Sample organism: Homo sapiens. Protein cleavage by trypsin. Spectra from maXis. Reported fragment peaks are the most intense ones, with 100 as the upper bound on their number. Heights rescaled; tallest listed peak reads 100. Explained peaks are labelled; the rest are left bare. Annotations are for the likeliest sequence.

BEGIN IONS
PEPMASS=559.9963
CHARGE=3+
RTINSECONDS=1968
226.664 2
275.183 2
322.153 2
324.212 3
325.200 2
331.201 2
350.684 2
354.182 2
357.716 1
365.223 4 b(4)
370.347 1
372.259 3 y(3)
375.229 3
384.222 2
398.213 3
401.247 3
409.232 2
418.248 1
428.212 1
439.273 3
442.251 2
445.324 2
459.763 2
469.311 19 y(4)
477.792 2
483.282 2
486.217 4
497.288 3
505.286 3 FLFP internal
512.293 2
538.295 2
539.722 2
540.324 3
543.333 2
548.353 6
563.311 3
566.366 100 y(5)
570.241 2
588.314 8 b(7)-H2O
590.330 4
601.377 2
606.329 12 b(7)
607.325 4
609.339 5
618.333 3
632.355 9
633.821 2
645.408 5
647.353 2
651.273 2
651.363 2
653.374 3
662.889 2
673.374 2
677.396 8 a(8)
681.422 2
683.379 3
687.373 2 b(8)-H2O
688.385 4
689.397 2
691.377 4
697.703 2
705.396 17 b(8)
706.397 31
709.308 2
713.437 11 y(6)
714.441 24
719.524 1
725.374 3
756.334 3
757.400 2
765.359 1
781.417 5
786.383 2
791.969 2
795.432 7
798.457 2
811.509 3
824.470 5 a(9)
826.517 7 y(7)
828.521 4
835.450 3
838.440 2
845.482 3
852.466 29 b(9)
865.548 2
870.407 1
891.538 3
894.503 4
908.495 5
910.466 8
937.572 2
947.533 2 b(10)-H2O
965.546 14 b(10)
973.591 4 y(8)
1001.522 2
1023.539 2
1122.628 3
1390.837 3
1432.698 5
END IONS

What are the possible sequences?
PPVAGPSVFLFPPKPK, probability 0.99

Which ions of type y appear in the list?
y3, y4, y5, y6, y7 and y8.

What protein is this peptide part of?
Immunoglobulin heavy constant gamma 2 (IGHG2, P01859), residues 112 to 127.

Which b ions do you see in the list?
b4, b7, b8, b9 and b10.

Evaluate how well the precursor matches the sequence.
Since the calculated m/z is 559.9957, the error works out to +1.0 ppm.